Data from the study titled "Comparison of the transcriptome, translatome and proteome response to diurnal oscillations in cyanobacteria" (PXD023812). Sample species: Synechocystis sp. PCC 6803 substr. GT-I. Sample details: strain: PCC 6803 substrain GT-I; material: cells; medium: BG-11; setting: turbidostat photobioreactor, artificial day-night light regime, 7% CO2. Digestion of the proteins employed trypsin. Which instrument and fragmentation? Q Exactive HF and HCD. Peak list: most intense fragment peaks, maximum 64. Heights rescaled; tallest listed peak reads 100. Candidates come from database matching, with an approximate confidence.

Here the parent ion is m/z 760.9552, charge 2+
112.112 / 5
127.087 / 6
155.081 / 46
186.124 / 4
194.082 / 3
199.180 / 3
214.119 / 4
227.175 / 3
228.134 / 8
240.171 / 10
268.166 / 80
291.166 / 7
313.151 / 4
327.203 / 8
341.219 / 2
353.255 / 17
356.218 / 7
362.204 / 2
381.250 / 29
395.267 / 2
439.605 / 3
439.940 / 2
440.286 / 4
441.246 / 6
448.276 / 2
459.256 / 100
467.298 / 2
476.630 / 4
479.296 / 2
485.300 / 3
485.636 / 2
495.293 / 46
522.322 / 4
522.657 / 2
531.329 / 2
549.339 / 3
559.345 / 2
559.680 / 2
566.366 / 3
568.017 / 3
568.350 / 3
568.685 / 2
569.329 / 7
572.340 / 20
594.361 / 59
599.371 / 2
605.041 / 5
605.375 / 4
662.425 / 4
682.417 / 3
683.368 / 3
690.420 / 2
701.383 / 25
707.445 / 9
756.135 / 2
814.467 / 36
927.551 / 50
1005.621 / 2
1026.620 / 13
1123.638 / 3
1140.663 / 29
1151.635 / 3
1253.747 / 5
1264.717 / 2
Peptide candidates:
* (+26.02)-AGLINVLIEIPAGSK - 0.90
Modified residues: an acetaldehyde adduct on the N-terminus
Precursor mass error: -1.0 ppm
Cleavages seen: 11 of 14
Order not shown by the fragments: A1-G2, G13-K15
Marked peaks: y3 at 291.166 | y4 at 362.204 | y5 at 459.256 | y6 at 572.340 | y7 at 701.383 | y8 at 814.467 | y9 at 927.551 | y10 at 1026.620 | y11 at 1140.663 | y12 at 1253.747 | b2 at 155.081 | b3 at 268.166 | b4 at 381.250 | b5 at 495.293 | b6 at 594.361 | b7 at 707.445 | y5-H2O at 441.246 | y7-H2O at 683.368 | y11-NH3 at 1123.638 | b7-NH3 at 690.420 | a2 at 127.087 | a3 at 240.171 | a4 at 353.255 | a5 at 467.298 | a6 at 566.366 | internal NV-CO at 186.124 | internal LI-CO at 199.180 | internal NV at 214.119 | internal LI at 227.175 | internal IN at 228.134 | internal PAGS at 313.151 | internal INV at 327.203 | internal LIN at 341.219 | internal LIE at 356.218 | internal LINV at 440.286